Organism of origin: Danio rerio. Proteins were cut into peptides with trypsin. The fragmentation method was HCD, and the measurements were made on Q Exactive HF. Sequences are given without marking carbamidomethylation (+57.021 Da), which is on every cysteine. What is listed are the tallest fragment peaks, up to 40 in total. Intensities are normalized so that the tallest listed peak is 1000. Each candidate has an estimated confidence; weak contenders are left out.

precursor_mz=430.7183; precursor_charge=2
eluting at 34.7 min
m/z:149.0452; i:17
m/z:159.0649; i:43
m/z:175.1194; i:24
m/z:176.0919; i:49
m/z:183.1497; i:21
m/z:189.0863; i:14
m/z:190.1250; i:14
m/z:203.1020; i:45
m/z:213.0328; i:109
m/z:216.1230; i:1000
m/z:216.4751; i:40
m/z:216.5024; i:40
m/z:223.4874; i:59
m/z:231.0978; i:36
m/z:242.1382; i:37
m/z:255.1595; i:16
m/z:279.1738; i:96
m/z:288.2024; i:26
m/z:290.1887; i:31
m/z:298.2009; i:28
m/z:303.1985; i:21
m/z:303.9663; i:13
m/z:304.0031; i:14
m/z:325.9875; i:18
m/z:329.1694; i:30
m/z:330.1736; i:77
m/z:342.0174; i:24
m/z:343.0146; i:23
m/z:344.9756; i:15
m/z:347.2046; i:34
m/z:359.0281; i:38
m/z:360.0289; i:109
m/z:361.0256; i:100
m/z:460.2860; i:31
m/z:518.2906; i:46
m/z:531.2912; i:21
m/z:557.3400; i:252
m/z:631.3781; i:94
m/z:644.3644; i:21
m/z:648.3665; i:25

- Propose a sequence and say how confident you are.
  1. DGMPLTAR | 99%

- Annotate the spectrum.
  y1 175.1194
y5++ 279.1738
y3-NH3 330.1736
y3 347.2046
y4 460.2860
y5 557.3400

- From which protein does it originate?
  Peroxiredoxin-6 (prdx6, Q6PBK9), residues 124 to 131.

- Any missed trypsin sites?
  No.

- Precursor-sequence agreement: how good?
  Calculated m/z: 430.7184; error: -0.2 ppm.

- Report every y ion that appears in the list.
  y1, y3, y4 and y5.